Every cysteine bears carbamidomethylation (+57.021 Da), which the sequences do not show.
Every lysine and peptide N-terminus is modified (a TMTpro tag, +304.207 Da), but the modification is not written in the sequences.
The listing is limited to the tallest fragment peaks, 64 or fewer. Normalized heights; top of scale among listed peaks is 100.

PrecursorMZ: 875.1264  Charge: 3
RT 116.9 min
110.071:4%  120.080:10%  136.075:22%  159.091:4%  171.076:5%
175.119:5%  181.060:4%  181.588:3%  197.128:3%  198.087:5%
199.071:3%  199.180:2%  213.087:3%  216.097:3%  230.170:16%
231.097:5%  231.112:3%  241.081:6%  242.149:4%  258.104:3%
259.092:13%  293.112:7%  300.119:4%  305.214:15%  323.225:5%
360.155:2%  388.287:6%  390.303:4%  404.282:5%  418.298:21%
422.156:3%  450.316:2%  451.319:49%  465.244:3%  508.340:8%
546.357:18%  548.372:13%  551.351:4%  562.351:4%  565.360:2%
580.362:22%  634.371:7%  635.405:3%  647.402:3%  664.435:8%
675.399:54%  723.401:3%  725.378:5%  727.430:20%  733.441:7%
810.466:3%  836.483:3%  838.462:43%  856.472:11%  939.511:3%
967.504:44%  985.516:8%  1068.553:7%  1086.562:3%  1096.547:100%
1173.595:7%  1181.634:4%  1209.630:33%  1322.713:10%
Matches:
1. LQEYEEIIQSTEEFEK [confident]
Molecular formula: C105[13C]14H185N21[15N]4O40; Calculated monoisotopic mass: 2622.3562 Da; Mass error: +0.5 ppm; Cleavages seen: 15 of 15; From protein: Centromere/kinetochore protein zw10 homolog (Zw10, O54692)
Assigned peaks: 120.080 (immonium F), 136.075 (immonium Y), 198.087 (int. QS-H2O), 213.087 (int. TE-H2O), 216.097 (int. QS), 231.097 (int. TE), 241.081 (int. EE-H2O), 242.149 (int. IQ), 259.092 (int. EE), 293.112 (int. EY), 305.214 (intact tag), 390.303 (a1), 418.298 (b1), 422.156 (int. EYE), 451.319 (y1), 546.357 (b2), 562.351 (y2-H2O), 580.362 (y2), 647.402 (a3), 675.399 (b3), 727.430 (y3), 810.466 (a4), 838.462 (b4), 856.472 (y4), 939.511 (a5), 967.504 (b5), 985.516 (y5), 1068.553 (y6-H2O), 1086.562 (y6), 1096.547 (b6), 1173.595 (y7), 1181.634 (a7), 1209.630 (b7), 1322.713 (b8)

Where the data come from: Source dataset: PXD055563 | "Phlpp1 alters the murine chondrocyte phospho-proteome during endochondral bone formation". The sample material stems from Mus musculus. Conditions of this sample: material: chondrocytes; extract: total protein (unenriched); fraction: 05. Protease used: trypsin. The mass spectrometer was Orbitrap Fusion Lumos.